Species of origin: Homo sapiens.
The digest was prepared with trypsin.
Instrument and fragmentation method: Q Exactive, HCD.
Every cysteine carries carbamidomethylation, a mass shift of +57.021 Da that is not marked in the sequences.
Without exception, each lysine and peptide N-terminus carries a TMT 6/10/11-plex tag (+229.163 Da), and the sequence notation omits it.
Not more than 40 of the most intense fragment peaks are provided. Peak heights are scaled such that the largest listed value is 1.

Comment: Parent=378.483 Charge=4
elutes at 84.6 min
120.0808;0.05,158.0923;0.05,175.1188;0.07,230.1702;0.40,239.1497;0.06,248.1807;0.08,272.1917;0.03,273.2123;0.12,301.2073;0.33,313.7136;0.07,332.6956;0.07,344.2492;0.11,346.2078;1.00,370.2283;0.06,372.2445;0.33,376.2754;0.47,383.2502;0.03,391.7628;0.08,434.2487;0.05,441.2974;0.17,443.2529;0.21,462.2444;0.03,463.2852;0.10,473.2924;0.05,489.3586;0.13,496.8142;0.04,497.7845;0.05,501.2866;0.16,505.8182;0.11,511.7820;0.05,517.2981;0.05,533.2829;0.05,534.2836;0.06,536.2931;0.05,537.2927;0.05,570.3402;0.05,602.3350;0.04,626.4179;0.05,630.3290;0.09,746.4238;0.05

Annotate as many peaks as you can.
376.2754	y1
489.3586	y2
626.4179	y3
313.7136	y3^2
391.7628	y4^2
441.2974	y5^2
505.8182	y6^2
570.3402	y7^2
301.2073	b1
372.2445	b2
501.2866	b3
630.3290	b4
443.2529	b6^2
511.7820	b7^2
383.2502	y4-NH3^2
496.8142	y6-H2O^2
434.2487	b6-H2O^2
273.2123	a1
344.2492	a2
473.2924	a3
602.3350	a4
230.1702	intact tag

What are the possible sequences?
AAEEVRHLK (0.99)

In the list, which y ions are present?
y1, y2, y3, y4, y5, y6 and y7.

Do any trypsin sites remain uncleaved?
1 in total, after R6.

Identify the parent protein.
Acyl-CoA-binding protein (DBI, P07108), residues 9 to 17.